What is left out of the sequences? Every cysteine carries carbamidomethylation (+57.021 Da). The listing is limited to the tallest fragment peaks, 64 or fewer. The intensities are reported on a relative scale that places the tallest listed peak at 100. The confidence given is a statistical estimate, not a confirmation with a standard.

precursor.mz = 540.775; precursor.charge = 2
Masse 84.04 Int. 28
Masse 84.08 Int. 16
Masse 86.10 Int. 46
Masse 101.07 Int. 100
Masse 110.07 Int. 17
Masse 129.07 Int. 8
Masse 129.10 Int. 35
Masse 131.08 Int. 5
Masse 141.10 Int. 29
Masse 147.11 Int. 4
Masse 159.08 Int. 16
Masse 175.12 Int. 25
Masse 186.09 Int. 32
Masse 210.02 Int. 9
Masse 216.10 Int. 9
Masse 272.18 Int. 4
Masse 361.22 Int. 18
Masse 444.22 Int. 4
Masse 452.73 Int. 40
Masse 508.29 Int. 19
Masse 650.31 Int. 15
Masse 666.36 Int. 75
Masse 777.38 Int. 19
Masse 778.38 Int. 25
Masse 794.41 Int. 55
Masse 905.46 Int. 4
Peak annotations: 175.12 [y1 +R], 361.22 [y3 +SV], 666.36 [y6 +GTF], 794.41 [y7 +Q], 159.08 [b2 +AS], 777.38 [y7-NH3], 452.73 [y8-H2O++], 131.08 [a2], 186.09 [int. QG], 216.10 [int. SQ], 84.04 [imm Q-NH3], 101.07 [imm Q]
Sequence: ASQQGTFSVR
Estimated confidence: 99%
Modifications: none
Formula: C45H73N15O16
Theoretical neutral mass: 1079.5360 Da
Intensity explained: 64%
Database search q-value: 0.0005
Protein match: Uncharacterized protein (PP_0306, Q88R28)
Observed mass: 1079.535 Da
Order not shown by the fragments: A1-S2, G5-F7, S8-V9

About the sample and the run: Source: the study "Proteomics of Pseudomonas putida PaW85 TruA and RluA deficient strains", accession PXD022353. The sample was prepared from Pseudomonas putida KT2440. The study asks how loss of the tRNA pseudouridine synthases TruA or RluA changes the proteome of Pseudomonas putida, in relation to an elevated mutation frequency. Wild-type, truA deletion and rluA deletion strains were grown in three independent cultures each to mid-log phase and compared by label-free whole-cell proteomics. Recorded for this sample: strain: PaW85 (KT2440 isogenic); material: whole cells; genotype: rluA deletion; medium: M9 glucose + casamino acids; time: mid-log phase. Cleavage enzyme: trypsin. The instrument used was LTQ Orbitrap XL.